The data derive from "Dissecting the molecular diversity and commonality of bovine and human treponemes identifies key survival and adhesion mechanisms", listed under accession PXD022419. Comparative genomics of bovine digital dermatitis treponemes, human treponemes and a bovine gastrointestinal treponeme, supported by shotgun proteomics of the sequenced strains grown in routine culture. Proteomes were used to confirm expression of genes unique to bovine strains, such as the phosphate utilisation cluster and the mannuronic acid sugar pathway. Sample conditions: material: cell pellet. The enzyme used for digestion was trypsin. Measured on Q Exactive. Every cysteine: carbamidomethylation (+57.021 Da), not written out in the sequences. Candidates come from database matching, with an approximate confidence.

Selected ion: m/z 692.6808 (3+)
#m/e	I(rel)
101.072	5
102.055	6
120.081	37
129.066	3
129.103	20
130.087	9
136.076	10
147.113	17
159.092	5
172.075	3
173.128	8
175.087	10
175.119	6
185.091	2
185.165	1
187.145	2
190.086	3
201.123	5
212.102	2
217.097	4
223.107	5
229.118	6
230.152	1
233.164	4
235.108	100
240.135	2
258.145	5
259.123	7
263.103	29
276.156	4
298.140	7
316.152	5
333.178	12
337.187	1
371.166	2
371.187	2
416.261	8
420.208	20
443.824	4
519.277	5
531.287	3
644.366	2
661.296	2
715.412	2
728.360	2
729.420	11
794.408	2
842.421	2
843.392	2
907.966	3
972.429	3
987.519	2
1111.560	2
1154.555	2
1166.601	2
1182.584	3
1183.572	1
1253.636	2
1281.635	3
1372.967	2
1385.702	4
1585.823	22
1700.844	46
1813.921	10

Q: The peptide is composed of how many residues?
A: It has 18 residues.

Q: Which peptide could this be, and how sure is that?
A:
#1 DFIDSIEQNREPLVSGEK | very strong, 99%

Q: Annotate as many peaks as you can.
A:
a2: 235.108
y15: 1700.844
imm(F): 120.081
b2: 263.103
y14: 1585.823
y1-H2O: 129.103
y4: 420.208
y1: 147.113
y3: 333.178
y7: 729.420
y16: 1813.921
y1-NH3: 130.087
internal-SI-CO: 173.128
imm(E): 102.055
internal-ID: 229.118
y2-H2O: 258.145
y3-NH3: 316.152
y5: 519.277
internal-SI: 201.123
imm(Q): 101.072
y12: 1385.702
y2: 276.156
y15-NH3 2+: 842.421

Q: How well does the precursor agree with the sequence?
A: Calculation gives m/z 692.6796, hence an error of +1.7 ppm.

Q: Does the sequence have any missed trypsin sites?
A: Missed cleavages: 1; C-terminal to R10.

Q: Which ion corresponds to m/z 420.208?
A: That peak, m/z 420.208, is y4: the last 4 residues (SGEK), charge 1+.